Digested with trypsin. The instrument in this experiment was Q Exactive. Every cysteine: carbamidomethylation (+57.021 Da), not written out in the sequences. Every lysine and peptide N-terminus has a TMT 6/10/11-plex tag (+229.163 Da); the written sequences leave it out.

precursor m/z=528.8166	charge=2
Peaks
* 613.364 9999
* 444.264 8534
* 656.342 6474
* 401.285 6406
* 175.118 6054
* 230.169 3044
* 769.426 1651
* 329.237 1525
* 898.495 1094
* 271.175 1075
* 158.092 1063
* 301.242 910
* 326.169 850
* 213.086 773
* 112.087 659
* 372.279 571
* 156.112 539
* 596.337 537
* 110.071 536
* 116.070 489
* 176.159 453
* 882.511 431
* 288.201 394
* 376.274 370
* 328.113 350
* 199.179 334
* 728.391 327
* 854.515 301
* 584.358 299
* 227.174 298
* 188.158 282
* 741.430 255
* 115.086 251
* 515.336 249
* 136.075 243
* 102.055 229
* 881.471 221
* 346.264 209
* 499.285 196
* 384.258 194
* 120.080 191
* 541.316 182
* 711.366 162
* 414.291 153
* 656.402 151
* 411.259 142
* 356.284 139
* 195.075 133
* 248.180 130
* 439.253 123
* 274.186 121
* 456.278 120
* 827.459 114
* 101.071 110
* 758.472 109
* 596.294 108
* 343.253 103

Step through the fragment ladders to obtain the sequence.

The neutral mass of the precursor (m/z 528.8166, 2+) is 1055.619 Da.

y fragments, read from the C-terminus, starting with one water and one proton (19.018):
y1 175.118: +156.100 = R
y2 288.201: +113.083 = L/I
y3 401.285: +113.084 = L/I
y5 613.364: +212.079 = maybe D + P; order not shown
y6 728.391: +115.027 = D
Spacing between the final y ion and MH+: 328.23 = V with the terminal +229.16

The b ladder begins at 1.007 (a proton) and is read from the N-terminus:
b1 329.237: +328.230 = V with the terminal +229.16
b2 444.264: +115.027 = D
b3 541.316: +97.052 = P
b4 656.342: +115.026 = D
b5 769.426: +113.084 = L/I
b6 882.511: +113.085 = L/I
Last b ion to MH+ minus water: 156.10 = R

Peptide matched to the spectrum: VDPDILR, computed mass 1055.618 Da. Caveat: nothing in these steps tells L from I.

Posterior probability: 99%
Explained peaks: immonium R-NH3 (112.087); y1-NH3+ (158.092); y1+ (175.118); IL-CO internal (199.179); DP internal (213.086); IL internal (227.174); tag ion (230.169); y2-NH3+ (271.175); y2+ (288.201); a1+ (301.242); PDI internal (326.169); DPD internal (328.113); b1+ (329.237); y3-NH3+ (384.258); y3+ (401.285); PDIL internal (439.253); b2+ (444.264); y4-NH3+ (499.285); b3+ (541.316); y5-NH3+ (596.337); y5+ (613.364); b4+ (656.342); y6-NH3+ (711.366); y6+ (728.391); a5+ (741.430); b5+ (769.426); a6+ (854.515); b6+ (882.511)